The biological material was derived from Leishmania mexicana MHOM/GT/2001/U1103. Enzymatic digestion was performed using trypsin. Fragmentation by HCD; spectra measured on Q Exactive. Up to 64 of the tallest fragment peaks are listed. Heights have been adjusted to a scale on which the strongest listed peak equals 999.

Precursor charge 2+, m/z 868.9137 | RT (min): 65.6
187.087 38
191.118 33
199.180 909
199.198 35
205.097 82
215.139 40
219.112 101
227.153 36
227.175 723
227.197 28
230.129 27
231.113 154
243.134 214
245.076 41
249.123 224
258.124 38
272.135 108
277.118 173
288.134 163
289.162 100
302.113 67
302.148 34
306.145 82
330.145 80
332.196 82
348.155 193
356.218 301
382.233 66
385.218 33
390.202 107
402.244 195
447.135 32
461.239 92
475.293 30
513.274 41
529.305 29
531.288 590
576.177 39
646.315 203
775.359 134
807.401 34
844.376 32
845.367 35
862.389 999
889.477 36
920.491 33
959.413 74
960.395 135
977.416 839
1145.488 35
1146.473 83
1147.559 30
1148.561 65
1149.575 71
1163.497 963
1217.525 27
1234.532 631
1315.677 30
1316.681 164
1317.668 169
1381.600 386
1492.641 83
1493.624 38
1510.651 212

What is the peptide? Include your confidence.
LLEFAWDSEDELNR
Match probability: 99%

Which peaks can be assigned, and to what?
- 862.389: y7
- 1163.497: y9
- 199.180: a2
- 977.416: y8
- 227.175: b2
- 1234.532: y10
- 531.288: y4
- 1381.600: y11
- 356.218: b3
- 249.123: EF-CO internal
- 243.134: LE internal
- 1510.651: y12
- 646.315: y5
- 402.244: y3
- 348.155: EFA internal
- 277.118: EF internal
- 960.395: y8-NH3
- 775.359: y6
- 272.135: y2-NH3
- 390.202: LEF internal
- 219.112: FA internal
- 289.162: y2
- 461.239: LEFA internal
- 1492.641: y12-H2O
- 1146.473: y9-NH3
- 330.145: EFA-H2O internal
- 959.413: y8-H2O
- 302.113: WD internal
- 245.076: ED internal
- 513.274: y4-H2O
- 215.139: LE-CO internal
- 258.124: AW internal
- 1493.624: y12-NH3
- 1145.488: y9-H2O
- 845.367: y7-NH3
- 385.218: y3-NH3
- 191.118: FA-CO internal
- 844.376: y7-H2O
- 447.135: DSED internal
- 230.129: AW-CO internal

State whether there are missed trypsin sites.
Zero missed sites.

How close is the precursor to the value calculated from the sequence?
From the calculated m/z, 868.9099, an error of +4.3 ppm follows.

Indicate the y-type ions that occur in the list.
y2, y3, y4, y5, y6, y7, y8, y9, y10, y11 and y12.

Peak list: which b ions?
b2 and b3.